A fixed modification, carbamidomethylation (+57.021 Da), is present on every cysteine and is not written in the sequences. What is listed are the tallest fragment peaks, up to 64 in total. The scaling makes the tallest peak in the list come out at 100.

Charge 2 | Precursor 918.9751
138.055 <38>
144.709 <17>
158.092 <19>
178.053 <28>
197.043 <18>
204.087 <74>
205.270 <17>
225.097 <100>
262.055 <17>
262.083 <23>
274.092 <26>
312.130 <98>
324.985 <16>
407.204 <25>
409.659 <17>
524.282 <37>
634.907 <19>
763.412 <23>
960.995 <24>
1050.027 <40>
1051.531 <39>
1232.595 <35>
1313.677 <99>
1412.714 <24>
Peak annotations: 763.412: y7, 1051.531: y9 +CK, 1313.677: y11 +YV, 1412.714: y12 +V, 225.097: b2 +SH, 312.130: b3 +S, 524.282: b5 +LV, 158.092: y1-NH3, 407.204: b4-H2O
Peptide call: SHSLVYVCKPTFVGSR (90%)
Precursor error: +0.2 ppm; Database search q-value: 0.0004; Neutral mass: 1835.936 Da; Peptide ends: one end was not made by the enzyme

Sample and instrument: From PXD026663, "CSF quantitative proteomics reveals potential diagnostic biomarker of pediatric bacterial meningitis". Derived from Homo sapiens. Sample conditions: material: cerebrospinal fluid. The peptides come from proteins digested with trypsin. What were the spectra measured on? Q Exactive. Fragments with a clear isotope pattern were recalculated as singly charged ions.